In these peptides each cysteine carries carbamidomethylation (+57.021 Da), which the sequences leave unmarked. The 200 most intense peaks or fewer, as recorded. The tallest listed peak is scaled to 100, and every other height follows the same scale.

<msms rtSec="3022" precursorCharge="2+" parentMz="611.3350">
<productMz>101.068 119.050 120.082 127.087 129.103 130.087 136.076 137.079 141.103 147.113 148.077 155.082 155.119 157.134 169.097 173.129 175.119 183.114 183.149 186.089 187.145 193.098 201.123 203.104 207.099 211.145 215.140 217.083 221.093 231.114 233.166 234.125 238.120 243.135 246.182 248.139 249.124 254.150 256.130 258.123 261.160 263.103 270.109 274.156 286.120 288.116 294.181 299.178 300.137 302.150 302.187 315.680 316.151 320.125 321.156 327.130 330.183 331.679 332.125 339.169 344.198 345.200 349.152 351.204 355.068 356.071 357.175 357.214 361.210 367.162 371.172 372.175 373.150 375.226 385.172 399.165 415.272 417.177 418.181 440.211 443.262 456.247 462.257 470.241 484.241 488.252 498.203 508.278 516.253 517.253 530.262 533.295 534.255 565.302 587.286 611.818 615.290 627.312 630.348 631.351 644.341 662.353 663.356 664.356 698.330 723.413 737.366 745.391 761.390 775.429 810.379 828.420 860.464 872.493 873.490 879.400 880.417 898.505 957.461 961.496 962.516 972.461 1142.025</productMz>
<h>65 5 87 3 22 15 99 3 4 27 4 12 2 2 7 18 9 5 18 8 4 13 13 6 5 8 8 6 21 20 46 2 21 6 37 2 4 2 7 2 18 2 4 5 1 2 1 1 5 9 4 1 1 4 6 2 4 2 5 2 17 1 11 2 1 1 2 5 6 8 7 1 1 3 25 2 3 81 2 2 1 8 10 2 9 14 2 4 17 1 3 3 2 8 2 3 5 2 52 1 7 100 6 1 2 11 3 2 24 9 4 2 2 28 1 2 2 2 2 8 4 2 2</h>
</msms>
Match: LFTVMPASEVK
Conf.: 0.99
Lower-ranked matches: none
Modified residues: none; Calculated monoisotopic mass: 1220.6475 Da; Intensity explained: 35%; Order not fixed by the main ion series: L1-F2
Assignments: 147.113 y1; 246.182 y2; 375.226 y3; 462.257 y4; 533.295 y5; 630.348 y6; 315.680 y6^2; 761.390 y7; 860.464 y8; 961.496 y9; 261.160 b2; 129.103 y1-H2O; 130.087 y1-NH3; 357.214 y3-H2O; 344.198 b3-H2O; 443.262 b4-H2O; 233.166 a2; 238.120 int. PAS-H2O; 256.130 int. PAS; 300.137 int. MPA; 316.151 int. SEV; 385.172 int. PASE; 484.241 int. PASEV; 120.082 imm. F; 345.200 b3-H2O 13C; 631.351 y6 13C

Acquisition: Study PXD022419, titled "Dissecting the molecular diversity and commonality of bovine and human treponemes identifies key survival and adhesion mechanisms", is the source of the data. Sample details: organism: Treponema sp. T19; material: cell pellet. Enzymatic digestion was performed using trypsin. Data were collected on Q Exactive.